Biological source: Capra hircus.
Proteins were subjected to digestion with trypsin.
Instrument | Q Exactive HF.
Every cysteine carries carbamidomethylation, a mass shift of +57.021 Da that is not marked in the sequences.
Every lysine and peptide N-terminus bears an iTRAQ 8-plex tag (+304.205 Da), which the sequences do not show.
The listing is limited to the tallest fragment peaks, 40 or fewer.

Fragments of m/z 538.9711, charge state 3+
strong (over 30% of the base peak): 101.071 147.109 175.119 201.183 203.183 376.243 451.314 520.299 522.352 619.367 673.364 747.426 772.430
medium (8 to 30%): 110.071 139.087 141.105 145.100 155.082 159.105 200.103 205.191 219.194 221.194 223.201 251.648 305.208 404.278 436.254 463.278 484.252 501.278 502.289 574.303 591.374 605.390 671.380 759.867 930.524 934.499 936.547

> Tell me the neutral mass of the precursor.
1613.891 Da, calculated as (m/z − 1.00728) × 3.

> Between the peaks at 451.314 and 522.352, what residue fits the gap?
The gap equals 71.038 and corresponds to alanine (A), which has a residue mass of 71.037.

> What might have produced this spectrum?
ASGVQAQM[+15.9949]AK - firm

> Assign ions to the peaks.
451.314 y1 +K, 522.352 y2 +A, 376.243 b1 +A, 463.278 b2 +S, 520.299 b3 +G, 619.367 b4 +V, 747.426 b5 +Q, 605.390 y3-CH4SO, 502.289 b3-H2O, 591.374 a4, 101.071 immonium Q, 305.208 cleaved tag

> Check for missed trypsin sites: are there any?
None were missed.

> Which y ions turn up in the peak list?
y1 and y2.

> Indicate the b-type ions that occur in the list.
b1, b2, b3, b4 and b5.